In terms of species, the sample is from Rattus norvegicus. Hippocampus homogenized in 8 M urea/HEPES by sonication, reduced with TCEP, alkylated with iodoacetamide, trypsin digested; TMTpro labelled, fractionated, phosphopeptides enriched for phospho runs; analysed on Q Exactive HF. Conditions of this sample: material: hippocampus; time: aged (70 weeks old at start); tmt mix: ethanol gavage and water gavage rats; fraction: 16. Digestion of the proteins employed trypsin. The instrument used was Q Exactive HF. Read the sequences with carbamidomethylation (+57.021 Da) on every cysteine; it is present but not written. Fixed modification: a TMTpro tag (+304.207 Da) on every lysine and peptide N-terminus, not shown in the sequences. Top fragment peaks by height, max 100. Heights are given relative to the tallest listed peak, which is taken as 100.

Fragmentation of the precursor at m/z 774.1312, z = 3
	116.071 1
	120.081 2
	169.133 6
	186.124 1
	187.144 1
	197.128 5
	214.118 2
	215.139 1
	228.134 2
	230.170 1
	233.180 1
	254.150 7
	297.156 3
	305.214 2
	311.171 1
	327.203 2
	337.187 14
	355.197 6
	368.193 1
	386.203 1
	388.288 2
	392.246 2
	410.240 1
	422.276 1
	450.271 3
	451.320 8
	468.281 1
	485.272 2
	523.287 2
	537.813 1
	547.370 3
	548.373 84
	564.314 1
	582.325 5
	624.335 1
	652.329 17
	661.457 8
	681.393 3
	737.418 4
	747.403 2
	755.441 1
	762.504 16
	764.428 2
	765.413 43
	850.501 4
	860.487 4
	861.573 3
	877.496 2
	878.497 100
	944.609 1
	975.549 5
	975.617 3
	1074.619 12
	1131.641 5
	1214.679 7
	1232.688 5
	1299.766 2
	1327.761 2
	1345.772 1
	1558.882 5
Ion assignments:
- 451.320: y1
- 548.373: y2
- 661.457: y3
- 762.504: y4
- 861.573: y5
- 975.617: y6
- 392.246: b1
- 523.287: b2
- 652.329: b3
- 765.413: b4
- 878.497: b5
- 975.549: b6
- 1074.619: b7
- 1131.641: b8
- 1232.688: b9
- 1345.772: b10
- 1558.882: b12
- 747.403: b4-H2O
- 860.487: b5-H2O
- 1214.679: b9-H2O
- 1327.761: b10-H2O
- 624.335: a3
- 737.418: a4
- 850.501: a5
- 169.133: PV-CO internal
- 186.124: NV-CO internal
- 187.144: TL-CO internal
- 197.128: PV internal
- 214.118: NV internal
- 215.139: TL internal
- 228.134: LN internal
- 254.150: PVG internal
- 327.203: LNV internal
- 355.197: PVGT internal
- 386.203: GTLN internal
- 468.281: PVGTL internal
- 582.325: PVGTLN internal
- 305.214: whole tag
First choice: SMEILPVGTLNVTLPK - almost certain
Modifications: only the fixed ones; Formula: C93[13C]14H184N20[15N]4O29S; Mass error: -0.7 ppm; Explained intensity: 88%; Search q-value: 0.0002; From protein: Oxysterol-binding protein (Osbpl6, A6HMH4); Position in protein: 704-719; Taxon: Rattus norvegicus; Residues the ladder does not order: none